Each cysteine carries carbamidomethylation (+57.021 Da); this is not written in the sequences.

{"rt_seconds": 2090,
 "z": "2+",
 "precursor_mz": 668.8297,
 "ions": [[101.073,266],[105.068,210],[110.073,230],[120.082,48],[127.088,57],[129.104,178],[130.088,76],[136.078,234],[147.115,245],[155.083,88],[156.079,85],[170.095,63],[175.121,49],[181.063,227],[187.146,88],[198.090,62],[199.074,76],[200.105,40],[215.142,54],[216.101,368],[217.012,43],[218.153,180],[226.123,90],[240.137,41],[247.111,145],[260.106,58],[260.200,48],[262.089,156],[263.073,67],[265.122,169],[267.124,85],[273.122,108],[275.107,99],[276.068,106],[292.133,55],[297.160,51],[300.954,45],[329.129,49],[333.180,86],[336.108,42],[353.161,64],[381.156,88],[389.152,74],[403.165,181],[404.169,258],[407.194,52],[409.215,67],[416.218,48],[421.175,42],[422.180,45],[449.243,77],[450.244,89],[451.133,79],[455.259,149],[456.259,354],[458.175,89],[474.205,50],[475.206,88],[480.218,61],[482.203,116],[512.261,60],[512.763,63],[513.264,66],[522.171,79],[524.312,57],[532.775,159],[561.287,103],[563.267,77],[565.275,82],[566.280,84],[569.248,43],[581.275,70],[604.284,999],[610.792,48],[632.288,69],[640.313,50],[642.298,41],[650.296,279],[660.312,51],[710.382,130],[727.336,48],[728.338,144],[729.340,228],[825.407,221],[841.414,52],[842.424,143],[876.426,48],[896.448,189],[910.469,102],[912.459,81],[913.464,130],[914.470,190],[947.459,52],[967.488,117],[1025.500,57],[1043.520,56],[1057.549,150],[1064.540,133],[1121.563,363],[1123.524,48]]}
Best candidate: SQGPAAN[Deamidated]GETYIK (prob. 0.99)
Mods: deamidation on N7
Elemental formula: C57H89N15O22
Cleavages seen: 9 of 12
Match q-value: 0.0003
Taxon: Carnobacterium maltaromaticum
Observed mass: 1335.645 Da
Order not fixed by the main ion series: S1-Q2, G8-E9, T10-Y11
Annotation:
m/z 101.073: imm. Q
m/z 129.104: y1-H2O
m/z 130.088: y1-NH3
m/z 136.078: imm. Y
m/z 147.115: y1
m/z 198.090: b2-H2O
m/z 199.074: b2-NH3
m/z 216.101: b2
m/z 226.123: int GPA
m/z 240.137: int PAA
m/z 260.200: y2
m/z 273.122: b3
m/z 297.160: int GPAA
m/z 524.312: y4
m/z 532.775: y10 2+
m/z 561.287: y11 2+
m/z 660.312: precursor-NH3 2+
m/z 710.382: y6
m/z 825.407: y7
m/z 896.448: y8
m/z 967.488: y9
m/z 1064.540: y10
m/z 1121.563: y11

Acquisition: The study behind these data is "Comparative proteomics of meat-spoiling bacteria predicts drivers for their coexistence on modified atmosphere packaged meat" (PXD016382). Recorded for this sample: material: bacterial cells; medium: meat simulation medium; time: exponential growth phase. Peptides were produced with trypsin as the protease. The instrument in this experiment was Q Exactive HF-X; ions were fragmented by HCD.